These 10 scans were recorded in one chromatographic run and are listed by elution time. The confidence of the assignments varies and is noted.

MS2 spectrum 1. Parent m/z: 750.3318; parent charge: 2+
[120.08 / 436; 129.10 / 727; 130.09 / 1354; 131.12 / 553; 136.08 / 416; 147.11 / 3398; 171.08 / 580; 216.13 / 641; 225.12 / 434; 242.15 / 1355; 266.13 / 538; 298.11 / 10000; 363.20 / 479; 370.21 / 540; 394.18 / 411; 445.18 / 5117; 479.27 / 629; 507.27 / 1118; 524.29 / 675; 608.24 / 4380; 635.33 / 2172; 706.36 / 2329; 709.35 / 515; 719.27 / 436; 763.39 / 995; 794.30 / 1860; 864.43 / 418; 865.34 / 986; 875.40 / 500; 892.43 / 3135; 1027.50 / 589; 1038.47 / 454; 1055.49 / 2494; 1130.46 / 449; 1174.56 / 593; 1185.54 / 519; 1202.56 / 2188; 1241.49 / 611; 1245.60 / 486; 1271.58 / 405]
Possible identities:
1. LQQHQAGEYFC(+47.98)K (90%)
Elemental formula: C64H94N18O22S
Error: -1.4 ppm
Intensity explained: 92%
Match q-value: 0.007
Organism: Homo sapiens
Fragment ions: 147.11 y1, 298.11 y2, 445.18 y3, 608.24 y4, 794.30 y6, 865.34 y7, 1130.46 y9, 242.15 b2, 370.21 b3, 507.27 b4, 635.33 b5, 706.36 b6, 763.39 b7, 892.43 b8, 1055.49 b9, 1202.56 b10, 129.10 y1-H2O, 130.09 y1-NH3, 719.27 y5-H2O, 1241.49 y10-NH3, 225.12 b2-NH3, 875.40 b8-NH3, 1038.47 b9-NH3, 1185.54 b10-NH3, 479.27 a4, 864.43 a8, 1027.50 a9, 1174.56 a10, 266.13 int QH, 394.18 int QQH, 120.08 Imm-F, 136.08 Imm-Y

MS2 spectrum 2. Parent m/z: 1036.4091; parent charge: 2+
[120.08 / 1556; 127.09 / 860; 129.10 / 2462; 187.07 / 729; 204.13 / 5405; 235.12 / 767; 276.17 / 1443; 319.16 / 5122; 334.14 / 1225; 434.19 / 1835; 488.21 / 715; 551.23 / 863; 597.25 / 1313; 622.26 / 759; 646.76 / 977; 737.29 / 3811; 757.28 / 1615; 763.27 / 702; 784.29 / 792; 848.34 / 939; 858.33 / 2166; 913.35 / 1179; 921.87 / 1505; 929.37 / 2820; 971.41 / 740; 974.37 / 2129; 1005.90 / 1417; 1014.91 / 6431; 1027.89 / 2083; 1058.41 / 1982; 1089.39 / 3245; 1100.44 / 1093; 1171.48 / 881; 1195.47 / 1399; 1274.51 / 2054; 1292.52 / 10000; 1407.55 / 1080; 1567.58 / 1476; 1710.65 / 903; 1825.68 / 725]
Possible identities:
1. GEFK(+43.01)C(+57.02)DPHEATC(+57.02)YDDGK (85%)
Elemental formula: C85H122N24O33S2
Error: -0.5 ppm
Intensity explained: 63%
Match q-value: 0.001
Organism: Homo sapiens
Fragment ions: 204.13 y2, 319.16 y3, 434.19 y4, 597.25 y5, 757.28 y6, 858.33 y7, 929.37 y8, 1058.41 y9, 1195.47 y10, 1292.52 y11, 646.76 y11^2, 1407.55 y12, 1567.58 y13, 784.29 y13^2, 187.07 b2, 334.14 b3, 129.10 y1-H2O, 1274.51 y11-H2O, 488.21 b4-NH3, 763.27 b6-NH3, 1027.89 parent-NH3^2, 235.12 int PH, 120.08 Imm-F

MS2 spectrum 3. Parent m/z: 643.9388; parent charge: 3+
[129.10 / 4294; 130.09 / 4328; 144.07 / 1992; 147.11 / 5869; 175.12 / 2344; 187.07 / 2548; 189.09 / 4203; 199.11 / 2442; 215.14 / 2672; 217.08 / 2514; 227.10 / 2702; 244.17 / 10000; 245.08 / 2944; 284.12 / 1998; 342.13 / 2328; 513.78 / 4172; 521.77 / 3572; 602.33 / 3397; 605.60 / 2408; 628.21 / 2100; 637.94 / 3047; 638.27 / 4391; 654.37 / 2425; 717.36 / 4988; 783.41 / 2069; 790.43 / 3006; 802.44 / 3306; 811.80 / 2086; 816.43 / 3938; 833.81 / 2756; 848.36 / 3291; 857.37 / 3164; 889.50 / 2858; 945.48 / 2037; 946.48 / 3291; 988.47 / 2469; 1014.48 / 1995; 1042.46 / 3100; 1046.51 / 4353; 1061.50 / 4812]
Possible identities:
1. DTEEEDFHVDQVTTVK, carrying a calcium ion in place of two protons (+37.947 Da) at an undetermined site (40%)
Fragment ions: 147.11 y1, 790.43 y7, 889.50 y8, 513.78 y9^2, 857.37 y14^2, 605.60 y15^3, 217.08 b2, 628.21 b10^2, 129.10 y1-H2O, 130.09 y1-NH3, 848.36 y14-H2O^2, 833.81 b14-H2O^2, 189.09 a2, 637.94 parent-H2O^3, 638.27 parent-NH3^3

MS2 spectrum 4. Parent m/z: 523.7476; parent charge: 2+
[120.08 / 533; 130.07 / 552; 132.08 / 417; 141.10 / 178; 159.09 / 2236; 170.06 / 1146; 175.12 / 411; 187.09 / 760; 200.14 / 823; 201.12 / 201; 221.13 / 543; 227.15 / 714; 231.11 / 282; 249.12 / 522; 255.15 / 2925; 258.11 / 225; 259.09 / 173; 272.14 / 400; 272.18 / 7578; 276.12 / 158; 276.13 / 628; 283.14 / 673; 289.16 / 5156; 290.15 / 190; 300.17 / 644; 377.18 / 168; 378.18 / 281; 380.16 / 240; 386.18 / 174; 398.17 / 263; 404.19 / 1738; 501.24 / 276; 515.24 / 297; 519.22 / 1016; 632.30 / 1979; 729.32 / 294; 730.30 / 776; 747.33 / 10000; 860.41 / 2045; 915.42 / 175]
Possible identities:
1. WIN(+0.98)LDN(+0.98)NR (95%)
Elemental formula: C45H67N13O16
Error: -2.1 ppm
Intensity explained: 73%
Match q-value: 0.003
Organism: Homo sapiens
Fragment ions: 175.12 y1, 289.16 y2, 404.19 y3, 519.22 y4, 632.30 y5, 747.33 y6, 860.41 y7, 300.17 b2, 272.14 y2-NH3, 386.18 y3-H2O, 729.32 y6-H2O, 730.30 y6-NH3, 398.17 b3-NH3, 272.18 a2, 515.24 parent-NH3^2, 159.09 Imm-W

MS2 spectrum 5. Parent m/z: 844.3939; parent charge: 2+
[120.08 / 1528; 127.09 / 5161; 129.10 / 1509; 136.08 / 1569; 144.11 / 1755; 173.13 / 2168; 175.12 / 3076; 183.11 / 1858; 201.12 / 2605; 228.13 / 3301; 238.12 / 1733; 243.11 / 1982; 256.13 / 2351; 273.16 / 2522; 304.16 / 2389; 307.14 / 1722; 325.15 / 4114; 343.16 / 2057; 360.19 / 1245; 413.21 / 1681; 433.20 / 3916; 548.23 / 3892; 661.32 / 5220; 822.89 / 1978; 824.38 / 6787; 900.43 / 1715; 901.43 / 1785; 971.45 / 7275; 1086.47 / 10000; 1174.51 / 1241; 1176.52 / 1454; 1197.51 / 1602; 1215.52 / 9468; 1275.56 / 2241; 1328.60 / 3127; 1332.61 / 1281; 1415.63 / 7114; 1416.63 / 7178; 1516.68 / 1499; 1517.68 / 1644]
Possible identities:
1. K(+43.01)TSLEDFYLDEER (55%)
2. (+43.01)-KTSLEDFYLDEER (35%)
Fragment ions for the leading candidate: 175.12 y1, 304.16 y2, 433.20 y3, 548.23 y4, 661.32 y5, 824.38 y6, 971.45 y7, 1086.47 y8, 1215.52 y9, 1328.60 y10, 1415.63 y11, 1516.68 y12, 273.16 b2, 360.19 b3, 1197.51 y9-H2O, 256.13 b2-NH3, 343.16 b3-NH3, 144.11 a1, 173.13 int SL-CO, 183.11 int SL-H2O, 201.12 int SL, 120.08 Imm-F, 136.08 Imm-Y, 1416.63 y11 iso1, 1517.68 y12 iso1

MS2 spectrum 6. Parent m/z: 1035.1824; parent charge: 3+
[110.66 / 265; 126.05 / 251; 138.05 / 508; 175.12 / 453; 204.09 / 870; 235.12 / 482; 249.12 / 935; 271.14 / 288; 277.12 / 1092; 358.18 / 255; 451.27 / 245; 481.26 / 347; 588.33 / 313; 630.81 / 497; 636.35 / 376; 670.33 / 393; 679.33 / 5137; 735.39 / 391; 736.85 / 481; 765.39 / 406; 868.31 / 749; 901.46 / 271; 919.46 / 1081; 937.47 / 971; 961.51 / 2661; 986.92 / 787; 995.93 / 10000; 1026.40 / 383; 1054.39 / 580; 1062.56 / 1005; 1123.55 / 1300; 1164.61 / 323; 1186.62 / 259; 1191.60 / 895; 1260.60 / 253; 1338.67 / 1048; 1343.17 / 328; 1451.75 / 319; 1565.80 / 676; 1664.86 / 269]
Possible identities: no reliable match

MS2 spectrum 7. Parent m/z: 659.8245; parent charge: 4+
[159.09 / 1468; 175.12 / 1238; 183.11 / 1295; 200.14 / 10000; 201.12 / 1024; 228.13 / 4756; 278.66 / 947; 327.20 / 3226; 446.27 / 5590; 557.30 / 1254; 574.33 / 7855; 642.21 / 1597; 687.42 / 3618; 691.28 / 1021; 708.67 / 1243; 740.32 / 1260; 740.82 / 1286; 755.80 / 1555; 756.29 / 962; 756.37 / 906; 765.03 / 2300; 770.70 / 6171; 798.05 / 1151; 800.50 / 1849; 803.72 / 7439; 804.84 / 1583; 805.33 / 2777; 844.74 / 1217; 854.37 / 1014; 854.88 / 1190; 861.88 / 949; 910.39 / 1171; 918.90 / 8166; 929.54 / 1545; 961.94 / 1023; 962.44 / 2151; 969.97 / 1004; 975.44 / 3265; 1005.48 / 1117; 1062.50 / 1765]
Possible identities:
1. NLVWNAGALHYSDEVEIIQGLTR and a calcium ion in place of two protons (+37.947 Da), position not fixed by the fragments (90%)
Organism: Homo sapiens
Fragment ions: 175.12 y1, 446.27 y4, 574.33 y5, 687.42 y6, 800.50 y7, 929.54 y8, 969.97 y17^2, 1005.48 y18^2, 1062.50 y19^2, 708.67 y19^3, 770.70 y20^3, 803.72 y21^3, 228.13 b2, 327.20 b3, 740.32 b13^2, 804.84 b14^2, 854.37 b15^2, 918.90 b16^2, 975.44 b17^2, 557.30 y5-NH3, 278.66 y5-H2O^2, 910.39 b16-NH3^2, 200.14 a2, 159.09 Imm-W, 740.82 b13^2 iso1, 854.88 b15^2 iso1

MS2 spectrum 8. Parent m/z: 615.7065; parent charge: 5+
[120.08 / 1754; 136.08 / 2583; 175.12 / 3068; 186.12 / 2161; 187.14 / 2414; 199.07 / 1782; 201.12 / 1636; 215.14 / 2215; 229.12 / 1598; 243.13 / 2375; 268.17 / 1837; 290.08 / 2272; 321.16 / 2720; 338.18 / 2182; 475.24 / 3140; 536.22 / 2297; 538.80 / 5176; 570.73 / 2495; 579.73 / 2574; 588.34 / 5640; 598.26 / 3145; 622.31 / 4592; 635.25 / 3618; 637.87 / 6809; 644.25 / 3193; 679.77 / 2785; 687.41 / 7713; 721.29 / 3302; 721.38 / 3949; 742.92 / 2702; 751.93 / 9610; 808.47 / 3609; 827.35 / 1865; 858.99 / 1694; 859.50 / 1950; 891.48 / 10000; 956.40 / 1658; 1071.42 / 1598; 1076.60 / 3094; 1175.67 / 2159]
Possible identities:
1. C(+57.02)EVMHGIEDSEATLEVVVK(+57.02)GIVFHYR (75%)
Fragment ions: 175.12 y1, 338.18 y2, 475.24 y3, 622.31 y4, 721.38 y5, 891.48 y7, 1076.60 y8, 538.80 y8^2, 1175.67 y9, 588.34 y9^2, 637.87 y10^2, 687.41 y11^2, 751.93 y12^2, 808.47 y13^2, 858.99 y14^2, 290.08 b2, 827.35 b7, 956.40 b8, 1071.42 b9, 536.22 b9^2, 579.73 b10^2, 644.25 b11^2, 679.77 b12^2, 321.16 y2-NH3, 742.92 y12-H2O^2, 570.73 b10-H2O^2, 635.25 b11-H2O^2, 721.29 b13-H2O^2, 187.14 int TL-CO, 201.12 int EV-CO, 215.14 int TL, 229.12 int EV, 243.13 int IE, 120.08 Imm-F, 136.08 Imm-Y, 859.50 y14^2 iso1

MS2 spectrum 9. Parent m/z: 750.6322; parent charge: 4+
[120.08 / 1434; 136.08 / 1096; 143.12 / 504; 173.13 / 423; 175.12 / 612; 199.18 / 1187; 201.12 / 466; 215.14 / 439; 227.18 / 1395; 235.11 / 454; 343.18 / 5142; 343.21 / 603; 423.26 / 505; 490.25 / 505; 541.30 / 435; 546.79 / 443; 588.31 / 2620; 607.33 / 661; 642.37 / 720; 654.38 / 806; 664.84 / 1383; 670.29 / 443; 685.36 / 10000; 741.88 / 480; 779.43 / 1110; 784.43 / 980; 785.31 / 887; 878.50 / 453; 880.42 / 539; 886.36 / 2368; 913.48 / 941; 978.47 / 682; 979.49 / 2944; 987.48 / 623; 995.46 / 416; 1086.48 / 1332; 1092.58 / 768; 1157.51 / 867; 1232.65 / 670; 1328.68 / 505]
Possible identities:
1. ILLGQEPIGFTAYQGDFTIEVPPSTQR, carrying a sodium ion in place of a proton (+21.982 Da) at an undetermined site (40%)
Fragment ions: 175.12 y1, 588.31 y5, 685.36 y6, 343.18 y6^2, 784.43 y7, 913.48 y8, 880.42 y15^2, 227.18 b2, 654.38 b6, 199.18 a2, 215.14 int TI, 235.11 int AY, 120.08 Imm-F, 136.08 Imm-Y

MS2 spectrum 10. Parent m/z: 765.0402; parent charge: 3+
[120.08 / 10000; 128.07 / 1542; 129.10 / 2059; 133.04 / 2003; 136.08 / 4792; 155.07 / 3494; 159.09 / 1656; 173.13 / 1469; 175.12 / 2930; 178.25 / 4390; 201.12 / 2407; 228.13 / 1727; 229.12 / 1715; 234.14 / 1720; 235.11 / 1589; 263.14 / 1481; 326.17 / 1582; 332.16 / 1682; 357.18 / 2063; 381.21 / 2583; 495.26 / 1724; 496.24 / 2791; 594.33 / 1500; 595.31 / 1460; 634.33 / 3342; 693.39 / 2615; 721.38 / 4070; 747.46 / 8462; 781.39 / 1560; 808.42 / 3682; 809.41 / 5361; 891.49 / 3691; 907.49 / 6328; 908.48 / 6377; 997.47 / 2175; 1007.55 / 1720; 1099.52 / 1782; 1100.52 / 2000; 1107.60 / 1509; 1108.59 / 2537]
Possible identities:
1. IN(+0.98)EFSISSFC(+57.02)TVVDVVNFSK (15%)
2. INEFSISSFC(+57.02)TVVDVVNFSK as its M+1 isotope (5%)
3. INEFSISSFC(+57.02)TVVDVVN(+0.98)FSK (5%)
Fragment ions for the leading candidate: 234.14 y2, 381.21 y3, 495.26 y4, 594.33 y5, 693.39 y6, 808.42 y7, 907.49 y8, 1107.60 y10, 229.12 b2, 129.10 y1-H2O, 201.12 a2, 120.08 Imm-F, 133.04 Imm-C(cam)

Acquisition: Origin (species): Homo sapiens. Conditions of this sample: material: intervertebral disc; extract: 4M guanidine hydrochloride extract, tryptic peptides; fraction: high pH reversed-phase fraction 2. enzyme=trypsin. MS/MS on Orbitrap Fusion Lumos, fragmentation by HCD.